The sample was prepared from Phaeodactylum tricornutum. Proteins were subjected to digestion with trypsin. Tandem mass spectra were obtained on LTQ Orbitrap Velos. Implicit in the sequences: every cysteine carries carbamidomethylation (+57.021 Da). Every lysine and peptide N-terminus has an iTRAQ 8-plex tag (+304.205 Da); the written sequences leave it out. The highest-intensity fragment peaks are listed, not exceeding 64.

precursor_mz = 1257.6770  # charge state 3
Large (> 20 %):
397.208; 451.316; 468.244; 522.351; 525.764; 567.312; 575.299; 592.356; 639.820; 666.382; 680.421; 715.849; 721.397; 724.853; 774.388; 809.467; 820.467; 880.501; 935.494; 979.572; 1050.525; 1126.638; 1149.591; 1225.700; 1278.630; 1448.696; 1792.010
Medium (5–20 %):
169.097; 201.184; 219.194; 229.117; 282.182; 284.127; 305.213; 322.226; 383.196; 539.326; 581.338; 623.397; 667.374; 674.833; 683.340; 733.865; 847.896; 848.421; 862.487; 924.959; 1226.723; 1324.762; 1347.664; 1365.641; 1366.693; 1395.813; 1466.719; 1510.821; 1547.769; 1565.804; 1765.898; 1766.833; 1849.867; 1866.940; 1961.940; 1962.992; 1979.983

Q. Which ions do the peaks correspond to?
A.
  451.316 y1
  522.351 y2
  623.397 y3
  680.421 y4
  809.467 y5
  880.501 y6
  979.572 y7
  1126.638 y8
  1225.700 y9
  1324.762 y10
  1395.813 y11
  1510.821 y12
  1792.010 y15
  592.356 b3
  721.397 b4
  820.467 b5
  935.494 b6
  1050.525 b7
  1149.591 b8
  1278.630 b9
  1466.719 b11
  1565.804 b12
  1866.940 b15
  1979.983 b16
  862.487 y6-H2O
  1347.664 b10-H2O
  1448.696 b11-H2O
  1547.769 b12-H2O
  169.097 int PA
  229.117 int VE
  282.182 int LPA
  397.208 int PALD
  468.244 int PALDA
  567.312 int PALDAV
  305.213 tag ion

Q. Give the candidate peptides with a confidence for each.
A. STVEVDDVESTVEATLPALDAVVFVAEGTAK
Confidence in the match: 0.99

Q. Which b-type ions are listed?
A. b3, b4, b5, b6, b7, b8, b9, b11, b12, b15 and b16.

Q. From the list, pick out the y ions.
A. y1, y2, y3, y4, y5, y6, y7, y8, y9, y10, y11, y12 and y15.

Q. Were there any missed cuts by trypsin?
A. The peptide contains none.